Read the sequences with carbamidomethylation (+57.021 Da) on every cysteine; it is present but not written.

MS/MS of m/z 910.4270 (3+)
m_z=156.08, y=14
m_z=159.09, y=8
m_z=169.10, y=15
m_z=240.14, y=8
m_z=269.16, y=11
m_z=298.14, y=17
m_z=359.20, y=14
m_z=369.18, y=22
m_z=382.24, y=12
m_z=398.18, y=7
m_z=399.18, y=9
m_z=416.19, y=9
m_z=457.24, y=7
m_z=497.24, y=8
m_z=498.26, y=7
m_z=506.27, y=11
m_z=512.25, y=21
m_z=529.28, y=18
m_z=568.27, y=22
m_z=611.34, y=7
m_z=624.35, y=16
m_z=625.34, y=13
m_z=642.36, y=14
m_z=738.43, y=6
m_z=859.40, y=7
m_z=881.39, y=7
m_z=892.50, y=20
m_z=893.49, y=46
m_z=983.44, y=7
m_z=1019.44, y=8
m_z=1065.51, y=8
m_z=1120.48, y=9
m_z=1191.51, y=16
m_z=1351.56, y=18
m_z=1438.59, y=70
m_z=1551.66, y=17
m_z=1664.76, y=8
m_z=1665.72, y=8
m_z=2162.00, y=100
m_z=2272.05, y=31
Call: APAEAQPVSDVLISCATCHSEFPSR
Est. probability: 99%
PTMs: only the fixed ones; Precursor error: +0.2 ppm; Matched intensity: 64%; Protein match: DnaJ homolog subfamily C member 21 (Dnajc21, E9Q8D0); Taxon: Mus musculus
Peak assignments: b2 (169.10) | b3 (240.14) | int(PAE) (298.14) | y3 (359.20) | b4 (369.18) | int(PAEAQ) (497.24) | int(PVSDV) (498.26) | y4 (506.27) | b6 (568.27) | int(PVSDVL) (611.34) | y7 (859.40) | y17++ (983.44) | y8 (1019.44) | b11 (1065.51) | y9 (1120.48) | y10 (1191.51) | y11 (1351.56) | y12 (1438.59) | y13 (1551.66) | y14 (1664.76) | y19 (2162.00) | y20-H2O (2272.05)

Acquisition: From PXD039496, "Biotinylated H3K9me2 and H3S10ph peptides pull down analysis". The biological material was derived from Mus musculus. Recorded for this sample: strain: EGFP-SSC cell line; material: spermatogonial stem cell lysate; treatment: H3S10ph peptide bait; time: 48 h differentiation co-culture; extract: biotin-streptavidin peptide pull-down, on-bead digest. Enzymatic digestion was performed using trypsin. Which instrument? Orbitrap Fusion Lumos. Fragments with a clear isotope pattern were recalculated as singly charged ions.